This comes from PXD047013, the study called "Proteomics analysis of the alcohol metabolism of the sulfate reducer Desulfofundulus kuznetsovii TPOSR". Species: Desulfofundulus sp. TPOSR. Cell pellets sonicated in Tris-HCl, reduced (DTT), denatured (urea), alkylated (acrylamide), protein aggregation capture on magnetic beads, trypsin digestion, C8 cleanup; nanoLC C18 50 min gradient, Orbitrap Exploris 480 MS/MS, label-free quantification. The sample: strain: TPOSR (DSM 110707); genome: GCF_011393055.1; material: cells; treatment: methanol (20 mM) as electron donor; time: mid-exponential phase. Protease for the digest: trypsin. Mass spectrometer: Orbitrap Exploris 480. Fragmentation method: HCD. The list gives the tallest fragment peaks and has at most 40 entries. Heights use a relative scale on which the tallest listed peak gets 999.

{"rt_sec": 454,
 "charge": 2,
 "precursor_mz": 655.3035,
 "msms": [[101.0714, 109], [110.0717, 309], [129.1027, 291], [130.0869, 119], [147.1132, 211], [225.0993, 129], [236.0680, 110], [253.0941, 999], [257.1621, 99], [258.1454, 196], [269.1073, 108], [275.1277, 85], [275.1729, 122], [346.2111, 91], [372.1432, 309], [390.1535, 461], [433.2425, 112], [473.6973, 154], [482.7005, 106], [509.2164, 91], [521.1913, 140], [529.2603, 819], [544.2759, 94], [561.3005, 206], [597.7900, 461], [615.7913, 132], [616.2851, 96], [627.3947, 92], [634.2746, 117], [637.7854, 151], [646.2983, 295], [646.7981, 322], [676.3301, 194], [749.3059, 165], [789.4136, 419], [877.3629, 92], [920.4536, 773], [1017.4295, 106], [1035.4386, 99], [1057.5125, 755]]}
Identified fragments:
y1	147.1132
y2	275.1729
y3	346.2111
y4	433.2425
y5	561.3005
y6	676.3301
y7	789.4136
y8	920.4536
y9	1057.5125
y9++	529.2603
y10++	597.7900
b2	253.0941
b3	390.1535
b4	521.1913
b5	634.2746
b6	749.3059
b7	877.3629
b8++	482.7005
b9	1035.4386
y1-H2O	129.1027
y1-NH3	130.0869
y2-H2O	257.1621
y2-NH3	258.1454
y5-NH3	544.2759
b3-H2O	372.1432
b8-H2O++	473.6973
b9-H2O	1017.4295
b9-H2O++	509.2164
a2	225.0993
p-H2O++	646.2983
internal HM	269.1073
internal HH	275.1277
Q immonium	101.0714
H immonium	110.0717
p-H2O++ iso1	646.7981
Hits:
  DHHMLDQSAQK - almost certain
Modifications: none | Chemical formula: C53H84N18O19S | Theoretical neutral mass: 1308.5881 Da | Bond coverage: 10 of 10 | Protein match: Small ribosomal subunit protein uS10 (rpsJ, A0A1M6G7F8) | Neutral mass: 1308.592 Da | Order taken from the database: none